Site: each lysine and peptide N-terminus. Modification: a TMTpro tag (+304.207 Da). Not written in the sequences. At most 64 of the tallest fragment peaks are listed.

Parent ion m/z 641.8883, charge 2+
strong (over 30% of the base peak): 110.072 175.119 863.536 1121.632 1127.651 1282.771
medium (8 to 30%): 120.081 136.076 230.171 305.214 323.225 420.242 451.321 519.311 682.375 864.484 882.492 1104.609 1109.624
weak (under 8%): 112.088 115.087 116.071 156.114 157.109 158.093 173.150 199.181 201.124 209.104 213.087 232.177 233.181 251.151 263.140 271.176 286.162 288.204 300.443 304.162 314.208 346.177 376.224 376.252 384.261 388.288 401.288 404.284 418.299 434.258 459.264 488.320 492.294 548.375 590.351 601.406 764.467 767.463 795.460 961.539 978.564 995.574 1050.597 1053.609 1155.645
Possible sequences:
  DVYLSLLR (50%)
  DVYISLIR (50%)
These differ only by I and L, which have the same mass.
Measured neutral mass: 1281.762 Da
Labelled peaks under the best match: 112.088 immonium R-NH3; 136.076 immonium Y; 157.109 y(1)-H2O; 158.093 y(1)-NH3; 175.119 y(1); 271.176 y(2)-NH3; 288.204 y(2); 305.214 whole tag; 314.208 int(LSL); 376.224 int(VYL); 384.261 y(3)-NH3; 401.288 y(3); 420.242 b(1); 488.320 y(4); 519.311 b(2); 601.406 y(5); 682.375 b(3); 764.467 y(6); 767.463 a(4); 795.460 b(4); 863.536 y(7); 864.484 b(5)-H2O; 882.492 b(5); 995.574 b(6); 1282.771 parent

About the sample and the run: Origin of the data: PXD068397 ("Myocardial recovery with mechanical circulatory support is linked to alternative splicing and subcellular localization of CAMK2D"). The sample was obtained from Homo sapiens. Protein digestion was performed with trypsin. MS instrument: Q Exactive HF-X. Multiply charged fragments may be listed at their singly charged m/z, since the data were charge-deconvoluted.